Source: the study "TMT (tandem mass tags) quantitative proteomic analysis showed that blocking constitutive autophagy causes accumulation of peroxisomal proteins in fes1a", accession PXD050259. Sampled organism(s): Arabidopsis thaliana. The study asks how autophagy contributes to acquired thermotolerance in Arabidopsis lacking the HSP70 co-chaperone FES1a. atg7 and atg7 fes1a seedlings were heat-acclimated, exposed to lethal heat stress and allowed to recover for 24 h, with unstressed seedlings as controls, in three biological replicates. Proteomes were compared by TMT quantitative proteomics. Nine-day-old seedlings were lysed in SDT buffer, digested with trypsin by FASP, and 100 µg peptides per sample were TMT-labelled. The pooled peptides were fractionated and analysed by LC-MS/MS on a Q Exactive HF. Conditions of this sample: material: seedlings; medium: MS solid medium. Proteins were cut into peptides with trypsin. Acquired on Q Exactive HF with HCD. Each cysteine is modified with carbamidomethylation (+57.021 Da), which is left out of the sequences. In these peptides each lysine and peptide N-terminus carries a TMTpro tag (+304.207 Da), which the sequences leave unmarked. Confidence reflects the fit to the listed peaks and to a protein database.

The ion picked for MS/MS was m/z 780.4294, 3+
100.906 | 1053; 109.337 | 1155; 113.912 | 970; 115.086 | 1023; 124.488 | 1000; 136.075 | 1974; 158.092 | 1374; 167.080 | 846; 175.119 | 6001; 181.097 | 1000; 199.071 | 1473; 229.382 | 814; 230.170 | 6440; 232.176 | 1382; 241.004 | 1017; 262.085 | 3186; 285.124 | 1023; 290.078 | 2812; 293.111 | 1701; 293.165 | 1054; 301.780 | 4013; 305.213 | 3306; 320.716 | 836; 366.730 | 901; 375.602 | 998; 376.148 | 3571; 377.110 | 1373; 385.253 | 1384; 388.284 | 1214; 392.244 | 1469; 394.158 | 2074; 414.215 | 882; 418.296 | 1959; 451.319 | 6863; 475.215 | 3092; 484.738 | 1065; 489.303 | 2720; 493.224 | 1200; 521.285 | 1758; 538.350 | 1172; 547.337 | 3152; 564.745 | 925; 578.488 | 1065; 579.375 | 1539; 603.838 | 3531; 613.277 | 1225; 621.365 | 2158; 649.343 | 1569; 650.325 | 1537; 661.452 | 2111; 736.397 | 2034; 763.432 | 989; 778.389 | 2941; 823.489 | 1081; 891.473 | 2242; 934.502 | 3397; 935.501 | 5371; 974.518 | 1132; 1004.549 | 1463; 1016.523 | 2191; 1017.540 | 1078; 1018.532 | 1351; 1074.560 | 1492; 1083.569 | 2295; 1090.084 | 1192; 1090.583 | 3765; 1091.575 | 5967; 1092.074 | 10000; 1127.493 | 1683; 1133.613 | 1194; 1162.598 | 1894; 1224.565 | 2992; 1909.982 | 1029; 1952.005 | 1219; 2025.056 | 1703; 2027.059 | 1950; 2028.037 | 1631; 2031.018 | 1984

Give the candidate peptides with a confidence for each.
SEEQLLEGGDRELQK - high

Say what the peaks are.
451.319 -> y1 +K; 579.375 -> y2 +Q; 489.303 -> y5^2 +REL; 603.838 -> y8^2 +GGD; 974.518 -> y14^2; 392.244 -> b1 +S; 521.285 -> b2 +E; 650.325 -> b3 +E; 778.389 -> b4 +Q; 891.473 -> b5 +L; 1004.549 -> b6 +L; 1133.613 -> b7 +E; 305.213 -> intact tag

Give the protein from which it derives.
Stromal processing peptidase, chloroplastic (SPP, Q9FIH8), residues 1047 to 1061; it is shared, with other genes numbering 3.